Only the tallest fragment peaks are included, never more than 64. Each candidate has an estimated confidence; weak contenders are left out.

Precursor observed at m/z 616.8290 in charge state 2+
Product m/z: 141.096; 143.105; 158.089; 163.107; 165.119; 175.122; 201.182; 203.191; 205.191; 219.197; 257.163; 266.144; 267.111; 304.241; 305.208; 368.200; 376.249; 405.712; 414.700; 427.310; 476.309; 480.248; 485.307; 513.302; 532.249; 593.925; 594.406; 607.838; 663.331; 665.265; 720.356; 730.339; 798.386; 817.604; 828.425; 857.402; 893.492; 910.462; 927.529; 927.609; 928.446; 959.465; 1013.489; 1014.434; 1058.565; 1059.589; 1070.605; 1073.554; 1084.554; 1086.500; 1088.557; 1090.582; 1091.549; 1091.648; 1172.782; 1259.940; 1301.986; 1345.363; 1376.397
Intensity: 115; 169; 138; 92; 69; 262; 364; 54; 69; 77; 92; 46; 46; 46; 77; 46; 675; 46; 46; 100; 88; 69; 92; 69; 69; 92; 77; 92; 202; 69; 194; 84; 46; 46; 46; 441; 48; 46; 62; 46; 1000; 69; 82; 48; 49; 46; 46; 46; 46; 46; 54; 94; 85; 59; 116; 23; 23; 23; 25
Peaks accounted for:
mz,ion
175.122,y1
257.163,y2-NH3
266.144,y5-H2O 2+
376.249,b1
405.712,b6-H2O 2+
485.307,a2
513.302,b2
532.249,y5-NH3
663.331,y6
720.356,y7
828.425,b6
857.402,y8
959.465,b7
Proposed peptide: (itraq8)-AHGNSGMVR [99%]
Mods: an iTRAQ 8-plex tag on the N-terminus | Formula: C43[13C]7H85N18[15N]O15S | Precursor mass error: +2.9 ppm | Backbone bonds with an ion: 6 of 8 | From protein: Large ribosomal subunit protein eL33 (RPL35A, P18077) | Residues: 77-85 | Taxon: Homo sapiens | Measured neutral mass: 1231.643 Da | Order taken from the database: N4-G6

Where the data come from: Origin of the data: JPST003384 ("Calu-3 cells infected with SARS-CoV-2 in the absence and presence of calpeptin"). Species of origin: Homo sapiens. Sample details: strain: Calu-3; material: cells. Cleavage enzyme: trypsin. The instrument was TripleTOF 5600.